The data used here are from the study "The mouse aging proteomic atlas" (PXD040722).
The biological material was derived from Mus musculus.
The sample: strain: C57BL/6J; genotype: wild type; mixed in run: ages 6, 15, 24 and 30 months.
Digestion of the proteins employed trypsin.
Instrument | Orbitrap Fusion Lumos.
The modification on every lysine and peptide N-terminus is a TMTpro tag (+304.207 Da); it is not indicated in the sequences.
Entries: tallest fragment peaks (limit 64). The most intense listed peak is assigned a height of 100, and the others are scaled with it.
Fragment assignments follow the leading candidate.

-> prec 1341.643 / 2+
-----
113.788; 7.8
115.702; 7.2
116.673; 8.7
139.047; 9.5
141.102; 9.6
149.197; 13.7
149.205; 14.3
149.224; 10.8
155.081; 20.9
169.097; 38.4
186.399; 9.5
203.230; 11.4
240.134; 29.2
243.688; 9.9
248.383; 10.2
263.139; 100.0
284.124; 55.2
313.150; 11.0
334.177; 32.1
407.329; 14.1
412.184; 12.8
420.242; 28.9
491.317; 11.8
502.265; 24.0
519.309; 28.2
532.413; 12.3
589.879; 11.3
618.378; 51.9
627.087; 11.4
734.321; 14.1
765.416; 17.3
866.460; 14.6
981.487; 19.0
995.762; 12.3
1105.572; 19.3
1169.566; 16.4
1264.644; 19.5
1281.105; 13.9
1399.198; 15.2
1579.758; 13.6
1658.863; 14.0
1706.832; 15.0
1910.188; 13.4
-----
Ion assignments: y2 +PF = 263.139; y3 +A = 334.177; y5 +PA = 502.265; b1 +D = 420.242; b2 +V = 519.309; b3 +V = 618.378; b4 +M(+15.99) = 765.416; b5 +T = 866.460; b6 +D = 981.487; b8 +TS = 1169.566; b8-64 = 1105.572; b9-18 = 1264.644; a2 = 491.317; PA-28 internal = 141.102; GP internal = 155.081; PA internal = 169.097; PAA internal = 240.134; PGE internal = 284.124
Proposed peptide: DVVM(+15.99)TDTSITEEQAGPGEPAAPF
Match confidence: highly likely
Mods: oxidation on M4
Formula: C109[13C]7H181N25[15N]2O43S
Calculated monoisotopic mass: 2681.2703 Da
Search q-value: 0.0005
Protein: Titin (Ttn, A2ASS6)
Protein positions: 1063-1085
Protein's organism: Mus musculus
Measured neutral mass: 2681.271 Da
Termini: one end was not made by the enzyme